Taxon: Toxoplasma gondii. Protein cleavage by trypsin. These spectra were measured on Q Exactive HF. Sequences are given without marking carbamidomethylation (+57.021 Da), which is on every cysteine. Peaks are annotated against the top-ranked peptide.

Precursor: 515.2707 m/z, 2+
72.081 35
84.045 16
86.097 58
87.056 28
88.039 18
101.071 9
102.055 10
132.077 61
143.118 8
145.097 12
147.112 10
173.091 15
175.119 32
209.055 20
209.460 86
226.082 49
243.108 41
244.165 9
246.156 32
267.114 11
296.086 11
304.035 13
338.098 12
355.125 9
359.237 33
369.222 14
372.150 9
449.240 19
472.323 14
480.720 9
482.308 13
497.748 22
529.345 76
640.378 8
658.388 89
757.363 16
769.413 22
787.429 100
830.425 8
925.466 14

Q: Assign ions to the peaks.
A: 175.12: y1 | 246.16: y2 | 359.24: y3 | 472.32: y4 | 529.35: y5 | 658.39: y6 | 787.43: y7 | 243.11: b2 | 372.15: b3 | 640.38: y6-H2O | 769.41: y7-H2O | 449.24: y8-H2O++ | 226.08: b2-NH3 | 355.13: b3-NH3 | 87.06: a1 | 84.05: imm E-H2O | 86.10: imm L/I | 101.07: imm Q | 102.06: imm E

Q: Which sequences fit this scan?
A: NQEEGLIAR
P(correct): 0.99

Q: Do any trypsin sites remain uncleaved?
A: No missed sites.

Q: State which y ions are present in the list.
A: y1, y2, y3, y4, y5, y6 and y7.

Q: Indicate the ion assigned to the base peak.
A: m/z 787.429 is labelled y7, which refers to the last 7 residues (EEGLIAR), charge 1+.

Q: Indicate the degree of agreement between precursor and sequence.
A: Calculation gives m/z 515.2698, hence an error of +1.7 ppm.